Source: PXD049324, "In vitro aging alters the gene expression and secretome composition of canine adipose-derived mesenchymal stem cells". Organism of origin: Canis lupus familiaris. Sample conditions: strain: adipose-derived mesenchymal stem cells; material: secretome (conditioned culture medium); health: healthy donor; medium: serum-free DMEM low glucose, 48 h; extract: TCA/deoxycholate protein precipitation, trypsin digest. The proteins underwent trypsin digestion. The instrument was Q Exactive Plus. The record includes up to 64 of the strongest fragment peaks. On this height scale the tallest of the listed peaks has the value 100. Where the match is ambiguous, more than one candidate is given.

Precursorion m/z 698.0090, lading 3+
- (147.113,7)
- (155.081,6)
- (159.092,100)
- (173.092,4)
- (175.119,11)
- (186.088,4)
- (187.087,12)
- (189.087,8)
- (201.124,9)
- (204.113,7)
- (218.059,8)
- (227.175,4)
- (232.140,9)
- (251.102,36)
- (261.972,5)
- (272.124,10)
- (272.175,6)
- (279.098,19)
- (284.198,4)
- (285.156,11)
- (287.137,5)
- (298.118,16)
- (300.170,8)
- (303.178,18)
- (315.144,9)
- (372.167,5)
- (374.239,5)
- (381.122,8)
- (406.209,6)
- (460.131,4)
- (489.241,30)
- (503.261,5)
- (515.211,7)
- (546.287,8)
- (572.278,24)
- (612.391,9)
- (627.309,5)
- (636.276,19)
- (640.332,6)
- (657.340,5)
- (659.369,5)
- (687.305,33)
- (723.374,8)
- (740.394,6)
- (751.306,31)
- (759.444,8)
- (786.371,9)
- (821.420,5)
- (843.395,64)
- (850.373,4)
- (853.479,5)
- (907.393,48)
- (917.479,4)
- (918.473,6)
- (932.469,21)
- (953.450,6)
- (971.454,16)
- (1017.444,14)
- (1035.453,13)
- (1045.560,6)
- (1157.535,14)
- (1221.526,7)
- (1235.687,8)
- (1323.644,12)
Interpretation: TSTANGLLLWQGVDM(ox)GEAGR
Assignment confidence: 0.99
Could also be: none found
Modifications: oxidation on M15 | Elemental formula: C88H142N26O31S | Theoretical neutral mass: 2091.0055 Da | Error: -0.2 ppm | Explained intensity: 68% | Bonds covered: 11 of 19 | Precursor neutral mass: 2091.005 Da | Stretches of unproven order: T1-S2, T3-L9, G16-E17
Peaks accounted for:
y_1: 175.12
y_2: 232.14
y_3: 303.18
y_5: 489.24
y_6: 636.28
y_7: 751.31
y_8: 850.37
y_9: 907.39
y_10: 1035.45
y_11: 1221.53
b_2: 189.09
y_6-CH4SO: 572.28
y_7-CH4SO: 687.31
y_8-CH4SO: 786.37
y_9-CH4SO: 843.40
y_10-CH4SO: 971.45
y_10-H2O: 1017.44
y_11-CH4SO: 1157.54
b_3-H2O: 272.12
b_6-NH3: 515.21
b_7-H2O: 627.31
b_8-H2O: 740.39
b_9-H2O: 853.48
internal TA-H2O: 155.08
internal TA: 173.09
internal AN: 186.09
internal LL: 227.18
internal LW-CO: 272.18
internal GLL: 284.20
internal NGL: 285.16
internal TAN: 287.14
internal LW: 300.17
internal WQ: 315.14
internal WQG: 372.17
immonium W: 159.09